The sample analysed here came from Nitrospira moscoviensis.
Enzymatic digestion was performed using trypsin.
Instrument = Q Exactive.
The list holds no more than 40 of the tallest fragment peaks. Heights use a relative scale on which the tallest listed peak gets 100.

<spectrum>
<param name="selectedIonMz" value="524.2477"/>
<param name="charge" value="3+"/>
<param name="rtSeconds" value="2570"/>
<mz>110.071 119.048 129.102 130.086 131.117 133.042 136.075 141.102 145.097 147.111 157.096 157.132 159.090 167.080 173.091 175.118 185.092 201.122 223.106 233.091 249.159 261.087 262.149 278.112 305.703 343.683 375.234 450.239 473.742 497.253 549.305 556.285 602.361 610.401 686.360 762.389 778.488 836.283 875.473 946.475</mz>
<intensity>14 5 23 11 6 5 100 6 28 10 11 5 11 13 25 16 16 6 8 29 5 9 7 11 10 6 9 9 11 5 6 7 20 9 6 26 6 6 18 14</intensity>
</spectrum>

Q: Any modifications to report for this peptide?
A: No.

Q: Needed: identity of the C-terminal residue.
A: Lysine, i.e. K.

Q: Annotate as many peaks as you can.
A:
147.111  y1
450.239  y4
549.305  y5
686.360  y6
343.683  y6²⁺
946.475  y8
473.742  y8²⁺
278.112  b2
129.102  y1-H2O
130.086  y1-NH3
201.122  y2-NH3
261.087  b2-NH3
110.071  imm(H)
136.075  imm(Y)

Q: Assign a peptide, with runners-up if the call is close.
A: YNPSYPYHVTMAK (0.99)
Likely interfering peptide: TALC(+57.02)NIISR [z=2] - b2 173.091, y1 175.118, y2 262.149, y3 375.234, y5 602.361, y6 762.389, y7 875.473